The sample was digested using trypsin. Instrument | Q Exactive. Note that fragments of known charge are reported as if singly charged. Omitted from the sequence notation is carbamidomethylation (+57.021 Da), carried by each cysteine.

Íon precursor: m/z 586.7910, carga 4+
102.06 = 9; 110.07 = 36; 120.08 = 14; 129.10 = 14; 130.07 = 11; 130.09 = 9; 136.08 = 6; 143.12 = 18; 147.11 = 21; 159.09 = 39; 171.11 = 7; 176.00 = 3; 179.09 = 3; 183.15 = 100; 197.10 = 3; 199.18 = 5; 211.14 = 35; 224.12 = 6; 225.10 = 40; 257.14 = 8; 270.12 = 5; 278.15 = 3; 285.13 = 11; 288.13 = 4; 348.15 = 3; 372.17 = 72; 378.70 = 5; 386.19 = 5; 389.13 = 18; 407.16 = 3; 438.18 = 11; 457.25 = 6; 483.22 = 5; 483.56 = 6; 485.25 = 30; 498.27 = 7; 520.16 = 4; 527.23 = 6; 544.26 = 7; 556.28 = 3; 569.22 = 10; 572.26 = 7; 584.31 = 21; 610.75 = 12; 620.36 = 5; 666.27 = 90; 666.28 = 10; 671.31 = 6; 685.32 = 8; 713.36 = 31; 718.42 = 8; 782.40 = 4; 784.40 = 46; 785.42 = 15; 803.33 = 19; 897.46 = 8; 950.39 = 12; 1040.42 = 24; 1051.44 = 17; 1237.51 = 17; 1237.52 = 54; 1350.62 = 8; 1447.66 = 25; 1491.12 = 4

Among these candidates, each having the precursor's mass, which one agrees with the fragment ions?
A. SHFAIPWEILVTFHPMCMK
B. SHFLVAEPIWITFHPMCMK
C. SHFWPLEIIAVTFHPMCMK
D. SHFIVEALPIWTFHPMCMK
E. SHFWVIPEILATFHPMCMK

The answer is SHFIVEALPIWTFHPMCMK, option D.

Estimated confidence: near certain
Assigned peaks: immonium E 102.06 | immonium H 110.07 | immonium F 120.08 | y1-H2O 129.10 | y1-NH3 130.09 | y1 147.11 | immonium W 159.09 | internal-LP-CO 183.15 | a2 197.10 | internal-LP 211.14 | b2 225.10 | internal-HF-CO 257.14 | internal-WT-H2O 270.12 | y2 278.15 | internal-HF 285.13 | internal-WT 288.13 | b3 372.17 | internal-PMC 389.13 | y3 438.18 | a4 457.25 | b4 485.25 | internal-PIWT 498.27 | y4 569.22 | internal-WTFH 572.26 | b5 584.31 | y9-NH3 2+ 610.75 | y5 666.27 | b6 713.36 | internal-PIWTFH 782.40 | b7 784.40 | y6 803.33 | y7 950.39 | y8 1051.44 | y9 1237.52 | y10 1350.62 | y11 1447.66